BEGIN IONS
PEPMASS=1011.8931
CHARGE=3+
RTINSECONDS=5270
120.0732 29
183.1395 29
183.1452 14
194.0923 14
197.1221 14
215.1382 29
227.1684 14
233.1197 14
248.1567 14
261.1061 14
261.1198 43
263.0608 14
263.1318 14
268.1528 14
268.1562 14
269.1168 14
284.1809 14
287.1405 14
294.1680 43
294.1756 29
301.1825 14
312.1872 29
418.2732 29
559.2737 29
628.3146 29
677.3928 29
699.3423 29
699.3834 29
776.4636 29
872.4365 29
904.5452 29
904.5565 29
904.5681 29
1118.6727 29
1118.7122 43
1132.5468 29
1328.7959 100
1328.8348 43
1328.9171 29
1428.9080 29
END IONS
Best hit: LLM[+15.9949]DTAGTAPYVQGTAVPITLGAVTSAVATK (prob. 60%)
Assigned peaks: {"y4": 418.2732, "y7": 677.3928, "y8": 776.4636, "y14": 1328.7959, "b9-H2O": 872.4365, "b11-H2O": 1132.5468, "QGT internal": 287.1405}

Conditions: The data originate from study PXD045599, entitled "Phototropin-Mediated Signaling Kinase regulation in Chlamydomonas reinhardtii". The sample is from Chlamydomonas reinhardtii. The proteins had been digested by trypsin. The spectra were recorded on TripleTOF 5600.